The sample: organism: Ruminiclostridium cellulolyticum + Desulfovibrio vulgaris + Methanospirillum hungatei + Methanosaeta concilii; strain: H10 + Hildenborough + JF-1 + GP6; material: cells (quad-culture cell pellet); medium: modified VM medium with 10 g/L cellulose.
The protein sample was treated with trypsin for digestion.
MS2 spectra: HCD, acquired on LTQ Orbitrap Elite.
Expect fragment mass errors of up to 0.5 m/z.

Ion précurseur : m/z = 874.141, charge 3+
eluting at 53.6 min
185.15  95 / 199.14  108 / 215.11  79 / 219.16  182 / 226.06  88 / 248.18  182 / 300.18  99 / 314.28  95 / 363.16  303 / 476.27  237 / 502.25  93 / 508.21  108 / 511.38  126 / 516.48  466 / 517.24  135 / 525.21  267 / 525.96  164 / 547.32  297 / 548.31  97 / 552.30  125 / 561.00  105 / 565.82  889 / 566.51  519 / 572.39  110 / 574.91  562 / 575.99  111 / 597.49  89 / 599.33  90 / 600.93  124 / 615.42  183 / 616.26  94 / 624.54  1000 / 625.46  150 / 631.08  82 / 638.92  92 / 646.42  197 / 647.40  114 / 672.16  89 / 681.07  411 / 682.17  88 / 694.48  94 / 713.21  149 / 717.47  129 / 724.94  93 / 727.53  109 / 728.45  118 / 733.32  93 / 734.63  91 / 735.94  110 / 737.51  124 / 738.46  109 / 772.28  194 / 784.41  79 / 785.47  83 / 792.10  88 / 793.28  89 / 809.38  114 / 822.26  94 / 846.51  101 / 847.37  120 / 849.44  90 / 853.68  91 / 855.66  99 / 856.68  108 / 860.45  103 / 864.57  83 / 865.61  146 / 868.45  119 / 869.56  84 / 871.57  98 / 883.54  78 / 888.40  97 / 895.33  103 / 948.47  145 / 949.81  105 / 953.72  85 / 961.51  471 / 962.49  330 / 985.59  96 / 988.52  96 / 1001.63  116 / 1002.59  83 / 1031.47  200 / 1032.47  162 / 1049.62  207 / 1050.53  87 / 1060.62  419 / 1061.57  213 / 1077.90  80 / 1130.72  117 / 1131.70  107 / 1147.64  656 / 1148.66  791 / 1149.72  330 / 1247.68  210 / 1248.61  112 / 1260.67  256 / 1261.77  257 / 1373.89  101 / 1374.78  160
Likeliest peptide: ATYANKEAVTVVLLSVDEAVALDTK
Estimated confidence: 99%
Alternative assignments: none
Mods: none
Calculated monoisotopic mass: 2619.4007 Da
Explained intensity: 44%
Backbone bonds with an ion: 16 of 24
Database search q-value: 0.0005
Protein match: SLH domain-containing protein (Ccel_3398, B8I1Q1)
Position in protein: 837-861
Protein's organism: Ruminiclostridium cellulolyticum
Order taken from the database: A1-A8, T24-K25
What each peak is:
248.18 → y2
363.16 → y3
476.27 → y4
547.32 → y5
548.31 → y5 13C
574.91 → b11 2+
624.54 → b12 2+
631.08 → y12 2+
646.42 → y6
681.07 → b13 2+
717.47 → y7
846.51 → y8
849.44 → b8
868.45 → precursor-H2O 3+
948.47 → b9
961.51 → y9
962.49 → y9 13C
1049.62 → b10
1060.62 → y10
1061.57 → y10 13C
1147.64 → y11
1148.66 → b11
1149.72 → b11 13C
1247.68 → b12
1248.61 → b12 13C
1260.67 → y12